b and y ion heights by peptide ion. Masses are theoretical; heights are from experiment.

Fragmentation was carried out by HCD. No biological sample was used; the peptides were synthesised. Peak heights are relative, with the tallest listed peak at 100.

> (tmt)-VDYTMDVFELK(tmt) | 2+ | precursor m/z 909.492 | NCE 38
329.239  36 b1
376.276  52 y1
444.266  100 b2
489.360  40 y2
606.331  2 y8^2
607.329  24 b3
618.402  22 y3
708.377  24 b4
765.471  29 y4
839.417  11 b5
864.539  27 y5
954.444  84 b6
979.566  12 y6
1053.512  27 b7
1110.607  11 y7
1200.581  15 b8
1211.654  9 y8
1329.623  20 b9
1374.718  14 y9
1442.708  7 b10
1489.745  11 y10

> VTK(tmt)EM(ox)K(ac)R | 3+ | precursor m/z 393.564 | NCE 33
175.119  23 y1
201.123  16 b2
344.216  2 b4^2
345.224  19 y2
489.784  77 y5^2
492.260  12 y3
540.308  100 y6^2
558.381  3 b3
621.302  22 y4

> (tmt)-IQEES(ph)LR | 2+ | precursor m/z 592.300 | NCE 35
175.119  100 y1
288.203  73 y2
343.254  40 b1
471.313  25 b2
600.355  40 b3
729.398  18 b4